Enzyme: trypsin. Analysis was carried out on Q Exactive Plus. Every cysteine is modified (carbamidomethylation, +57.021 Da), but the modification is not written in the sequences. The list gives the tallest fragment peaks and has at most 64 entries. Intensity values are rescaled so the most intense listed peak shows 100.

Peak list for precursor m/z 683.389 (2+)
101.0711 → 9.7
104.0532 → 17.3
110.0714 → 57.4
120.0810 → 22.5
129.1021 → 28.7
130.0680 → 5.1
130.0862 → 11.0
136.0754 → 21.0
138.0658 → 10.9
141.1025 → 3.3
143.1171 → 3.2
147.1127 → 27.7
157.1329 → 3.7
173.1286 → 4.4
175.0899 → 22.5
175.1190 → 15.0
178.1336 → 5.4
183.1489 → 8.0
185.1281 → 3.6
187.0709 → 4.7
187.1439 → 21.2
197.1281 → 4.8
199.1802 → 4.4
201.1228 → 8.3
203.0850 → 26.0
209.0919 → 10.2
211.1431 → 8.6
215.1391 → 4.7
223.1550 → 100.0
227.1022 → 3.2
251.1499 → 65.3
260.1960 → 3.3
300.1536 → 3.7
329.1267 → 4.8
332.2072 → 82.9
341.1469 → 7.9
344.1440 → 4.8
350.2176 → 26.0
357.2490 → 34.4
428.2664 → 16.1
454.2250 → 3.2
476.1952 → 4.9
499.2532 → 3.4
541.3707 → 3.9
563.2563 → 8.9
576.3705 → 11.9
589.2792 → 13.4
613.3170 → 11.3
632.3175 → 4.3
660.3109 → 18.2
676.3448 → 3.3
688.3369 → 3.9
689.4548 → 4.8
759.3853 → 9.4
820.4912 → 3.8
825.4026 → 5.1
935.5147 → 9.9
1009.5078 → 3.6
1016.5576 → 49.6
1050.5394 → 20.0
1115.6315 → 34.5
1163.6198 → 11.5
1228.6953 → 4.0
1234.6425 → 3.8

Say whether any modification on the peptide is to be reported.
No, none.

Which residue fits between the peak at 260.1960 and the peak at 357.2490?
The interval measures 97.0530 and matches proline (P), residue mass 97.0528.

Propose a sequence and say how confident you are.
HIVPACFLAPLK - very strong

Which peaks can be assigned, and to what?
a2 at 223.1550; b3-H2O at 332.2072; b2 at 251.1499; immonium H at 110.0714; y9 at 1016.5576; y10 at 1115.6315; y3 at 357.2490; y1-H2O at 129.1021; y1 at 147.1127; b3 at 350.2176; immonium F at 120.0810; internal PACFL at 589.2792; y1-NH3 at 130.0862; internal PL at 211.1431; internal PL-CO at 183.1489; b7 at 825.4026; internal PACF at 476.1952; internal PAC at 329.1267; internal VP at 197.1281; y5 at 541.3707; internal LA-CO at 157.1329; internal LA at 185.1281; y2 at 260.1960

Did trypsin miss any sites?
None present.

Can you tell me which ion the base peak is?
Peak at m/z 223.1550, assigned a2: the first 2 residues (HI), charge 1+, minus CO.

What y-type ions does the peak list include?
y1, y2, y3, y5, y9 and y10.